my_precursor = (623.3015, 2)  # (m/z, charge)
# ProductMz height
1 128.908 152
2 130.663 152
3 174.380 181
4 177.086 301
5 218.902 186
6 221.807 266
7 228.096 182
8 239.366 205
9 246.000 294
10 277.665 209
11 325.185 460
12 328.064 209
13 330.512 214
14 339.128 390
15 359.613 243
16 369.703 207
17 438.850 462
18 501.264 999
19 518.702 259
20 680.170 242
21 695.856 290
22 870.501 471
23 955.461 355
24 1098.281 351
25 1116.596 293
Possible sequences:
* EGSTELGAPLNSA | 0.90
Modified residues: none | Error: -0.0 ppm | Bonds covered: 3 of 12 | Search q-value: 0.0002 | Protein: UPF0057 membrane protein At4g30650 (At4g30650, Q9M095) | Precursor neutral mass: 1244.588 Da | Order not fixed by the main ion series: E1-A8, P9-L10, S12-A13
Fragment annotation:
y(2)	177.086
internal-PLN	325.185
y(5)	501.264
b(10)	955.461

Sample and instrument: The material is from Arabidopsis thaliana. Sample conditions: strain: Col-0; extract: anti-YFP co-immunoprecipitate. Cleavage enzyme: trypsin. Acquired on Q Exactive. Fragment m/z values are singly charged equivalents where a charge could be assigned, and as recorded otherwise.